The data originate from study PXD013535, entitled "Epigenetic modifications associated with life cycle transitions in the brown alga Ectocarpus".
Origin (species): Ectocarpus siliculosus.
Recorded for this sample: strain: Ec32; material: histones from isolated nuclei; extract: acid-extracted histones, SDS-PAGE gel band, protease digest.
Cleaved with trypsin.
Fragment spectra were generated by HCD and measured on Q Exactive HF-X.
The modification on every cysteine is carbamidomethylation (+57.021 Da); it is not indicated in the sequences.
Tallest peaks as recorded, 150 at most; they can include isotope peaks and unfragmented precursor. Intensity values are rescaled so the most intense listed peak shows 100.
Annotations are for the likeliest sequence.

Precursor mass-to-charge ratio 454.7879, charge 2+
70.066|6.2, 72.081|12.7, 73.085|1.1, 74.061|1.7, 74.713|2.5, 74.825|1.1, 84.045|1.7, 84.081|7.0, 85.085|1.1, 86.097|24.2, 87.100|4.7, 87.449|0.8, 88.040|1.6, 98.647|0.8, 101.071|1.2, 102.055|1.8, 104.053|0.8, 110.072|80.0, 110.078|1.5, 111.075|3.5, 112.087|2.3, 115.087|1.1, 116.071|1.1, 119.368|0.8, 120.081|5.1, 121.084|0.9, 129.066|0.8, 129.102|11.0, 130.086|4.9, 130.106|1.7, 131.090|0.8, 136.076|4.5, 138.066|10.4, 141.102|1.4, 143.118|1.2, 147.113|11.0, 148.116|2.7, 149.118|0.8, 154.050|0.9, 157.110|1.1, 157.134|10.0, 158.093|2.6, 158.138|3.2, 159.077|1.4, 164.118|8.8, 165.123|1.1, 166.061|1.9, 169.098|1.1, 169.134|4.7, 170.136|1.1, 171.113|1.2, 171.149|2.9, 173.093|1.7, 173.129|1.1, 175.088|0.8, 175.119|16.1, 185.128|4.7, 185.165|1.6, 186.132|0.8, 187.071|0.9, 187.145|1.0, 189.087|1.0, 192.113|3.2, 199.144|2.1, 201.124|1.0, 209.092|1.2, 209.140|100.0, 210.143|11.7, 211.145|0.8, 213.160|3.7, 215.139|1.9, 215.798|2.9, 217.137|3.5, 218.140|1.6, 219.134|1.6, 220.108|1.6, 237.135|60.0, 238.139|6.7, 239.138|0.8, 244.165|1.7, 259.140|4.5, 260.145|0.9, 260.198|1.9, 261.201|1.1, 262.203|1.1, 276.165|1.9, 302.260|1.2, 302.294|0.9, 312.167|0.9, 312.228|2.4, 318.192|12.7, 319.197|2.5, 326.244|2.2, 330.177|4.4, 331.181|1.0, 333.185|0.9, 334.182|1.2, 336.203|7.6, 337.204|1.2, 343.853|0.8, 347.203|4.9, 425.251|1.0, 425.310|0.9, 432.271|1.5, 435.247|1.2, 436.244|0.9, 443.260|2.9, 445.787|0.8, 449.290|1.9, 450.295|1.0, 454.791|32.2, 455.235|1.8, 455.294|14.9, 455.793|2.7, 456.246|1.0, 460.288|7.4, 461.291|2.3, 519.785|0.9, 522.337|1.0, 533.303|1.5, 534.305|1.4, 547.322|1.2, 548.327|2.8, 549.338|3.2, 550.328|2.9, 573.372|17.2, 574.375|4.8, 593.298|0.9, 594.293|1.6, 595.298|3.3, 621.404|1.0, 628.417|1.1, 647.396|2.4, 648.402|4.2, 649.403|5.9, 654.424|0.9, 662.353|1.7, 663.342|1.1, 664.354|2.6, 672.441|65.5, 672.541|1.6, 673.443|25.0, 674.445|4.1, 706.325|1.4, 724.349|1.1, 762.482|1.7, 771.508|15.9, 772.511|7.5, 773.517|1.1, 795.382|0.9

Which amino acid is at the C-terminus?
Arginine, i.e. R.

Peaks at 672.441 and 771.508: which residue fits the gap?
Taking the difference yields 99.067, in agreement with valine (V), residue mass 99.068.

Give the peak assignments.
175.119 → y1
276.165 → y2
347.203 → y3
460.288 → y4
573.372 → y5
672.441 → y6
771.508 → y7
237.135 → b2
336.203 → b3
449.290 → b4
157.110 → y1-H2O
158.093 → y1-NH3
259.140 → y2-NH3
330.177 → y3-NH3
443.260 → y4-NH3
654.424 → y6-H2O
318.192 → b3-H2O
209.140 → a2
445.787 → prec-H2O^2
454.791 → prec^2
157.134 → internal IA-CO
171.149 → internal VV-CO
173.093 → internal AT
185.128 → internal IA
185.165 → internal VI-CO
199.144 → internal VV
213.160 → internal VI
312.228 → internal VVI
326.244 → internal VII
425.310 → internal VVII
72.081 → imm(V)
74.061 → imm(T)
86.097 → imm(L/I)
110.072 → imm(H)
112.087 → imm(R-NH3)
73.085 → imm(V) 13C
87.100 → imm(L/I) 13C
111.075 → imm(H) 13C
158.138 → internal IA-CO 13C
186.132 → internal IA 13C
210.143 → a2 13C
211.145 → a2 13C2
238.139 → b2 13C
260.145 → y2-NH3 13C
319.197 → b3-H2O 13C
331.181 → y3-NH3 13C
337.204 → b3 13C
450.295 → b4 13C
455.294 → prec^2 13C
455.793 → prec^2 13C2
461.291 → y4 13C
574.375 → y5 13C
673.443 → y6 13C
674.445 → y6 13C2
772.511 → y7 13C
773.517 → y7 13C2

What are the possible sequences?
HVVIIATR
Probability correct: 99%
Not ruled out: none close

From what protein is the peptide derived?
40S ribosomal protein S7 (Esi_0055_0017, D7G463), residues 610 to 617.

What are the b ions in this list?
b2, b3 and b4.

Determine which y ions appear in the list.
y1, y2, y3, y4, y5, y6 and y7.